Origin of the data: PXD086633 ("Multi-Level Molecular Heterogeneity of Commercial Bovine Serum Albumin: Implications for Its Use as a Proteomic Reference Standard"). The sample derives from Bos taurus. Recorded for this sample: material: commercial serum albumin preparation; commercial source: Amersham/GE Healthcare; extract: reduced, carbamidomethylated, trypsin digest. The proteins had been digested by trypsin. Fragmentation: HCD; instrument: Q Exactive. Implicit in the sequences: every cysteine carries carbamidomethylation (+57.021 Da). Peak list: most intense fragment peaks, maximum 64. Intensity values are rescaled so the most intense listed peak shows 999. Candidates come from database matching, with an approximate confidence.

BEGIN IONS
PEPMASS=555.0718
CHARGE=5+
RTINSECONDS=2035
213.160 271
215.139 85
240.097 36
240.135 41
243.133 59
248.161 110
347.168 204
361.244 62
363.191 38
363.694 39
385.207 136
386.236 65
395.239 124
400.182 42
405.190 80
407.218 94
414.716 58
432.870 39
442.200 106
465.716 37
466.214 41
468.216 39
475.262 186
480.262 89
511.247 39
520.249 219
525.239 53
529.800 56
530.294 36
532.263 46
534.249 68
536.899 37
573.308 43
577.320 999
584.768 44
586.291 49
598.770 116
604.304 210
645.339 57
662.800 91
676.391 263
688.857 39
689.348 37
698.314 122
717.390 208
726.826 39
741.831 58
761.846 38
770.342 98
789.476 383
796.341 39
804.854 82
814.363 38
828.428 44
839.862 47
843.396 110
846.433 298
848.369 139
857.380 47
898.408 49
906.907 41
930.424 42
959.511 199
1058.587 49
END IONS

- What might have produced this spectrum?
  DKRAEAGDSHEQASGSSVLELEKGDR - almost certain, 99%

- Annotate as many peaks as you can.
  846.433 = y7 | 213.160 = internal-VL | 604.304 = y5 | 717.390 = y6 | 347.168 = y3 | 959.511 = y8 | 475.262 = y4 | 848.369 = b17-H2O++ | 698.314 = b13++ | 598.770 = b11++ | 843.396 = b8 | 442.200 = b12+++ | 770.342 = b15++ | 662.800 = b12++ | 480.262 = y8++ | 215.139 = internal-LE-CO | 804.854 = b16-H2O++ | 534.249 = b10++ | 243.133 = internal-LE | 741.831 = b14++ | 414.716 = y7-H2O++ | 645.339 = y12++ | 529.800 = y9++ | 525.239 = b10-H2O++ | 898.408 = b18-NH3++ | 586.291 = y5-H2O | 1058.587 = y9 | 857.380 = b17++ | 828.428 = y7-H2O | 573.308 = y10++ | 930.424 = b9 | 466.214 = b9++ 13C | 906.907 = b18++ | 688.857 = y13++ | 465.716 = b9++

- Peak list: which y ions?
  y3, y4, y5, y6, y7, y8, y9, y10, y12 and y13.

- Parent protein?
  Protein HP-25 homolog 1 (Q2KIX7), residues 158 to 183; it is shared, with other genes numbering 1.

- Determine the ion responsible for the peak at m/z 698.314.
  Ion: b13++. m/z: 698.314. Corresponds to the first 13 residues (DKRAEAGDSHEQA), charge 2+.